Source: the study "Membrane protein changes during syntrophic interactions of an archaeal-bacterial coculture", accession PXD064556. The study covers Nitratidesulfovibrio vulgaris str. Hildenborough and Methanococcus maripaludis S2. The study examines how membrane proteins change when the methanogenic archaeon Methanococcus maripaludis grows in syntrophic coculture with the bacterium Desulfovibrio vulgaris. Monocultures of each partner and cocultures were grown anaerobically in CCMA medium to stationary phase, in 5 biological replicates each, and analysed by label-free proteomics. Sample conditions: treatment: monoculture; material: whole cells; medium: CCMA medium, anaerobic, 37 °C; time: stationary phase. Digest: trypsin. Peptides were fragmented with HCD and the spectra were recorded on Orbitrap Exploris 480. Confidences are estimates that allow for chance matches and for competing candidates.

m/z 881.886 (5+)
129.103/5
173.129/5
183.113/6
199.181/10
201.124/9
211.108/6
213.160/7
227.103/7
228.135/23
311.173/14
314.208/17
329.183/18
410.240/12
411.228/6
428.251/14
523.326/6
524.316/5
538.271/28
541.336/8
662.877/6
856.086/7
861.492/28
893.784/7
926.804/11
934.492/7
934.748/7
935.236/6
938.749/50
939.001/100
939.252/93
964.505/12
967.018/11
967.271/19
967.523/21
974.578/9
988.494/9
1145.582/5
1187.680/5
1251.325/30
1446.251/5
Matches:
- INTVLIPEINMDHIVEIAKTFEKDAFVHNVIPLIPMYK [90%]
Mods: none | Chemical formula: C205H326N48O55S2 | Calculated mass: 4404.3630 Da | Cleavages seen: 10 of 37 | Protein's organism: Methanococcus maripaludis | Neutral mass: 4404.394 Da
Labelled peaks: y1-H2O (129.103); b2-NH3 (211.108); b2 (228.135); b3-H2O (311.173); TVL internal (314.208); b3 (329.183); b4-H2O (410.240); b4-NH3 (411.228); b4 (428.251); b5-H2O (523.326); y4 (538.271); b5 (541.336); y11++ (662.877); y7 (861.492); y8 (974.578); y10 (1187.680); y32+++ (1251.325)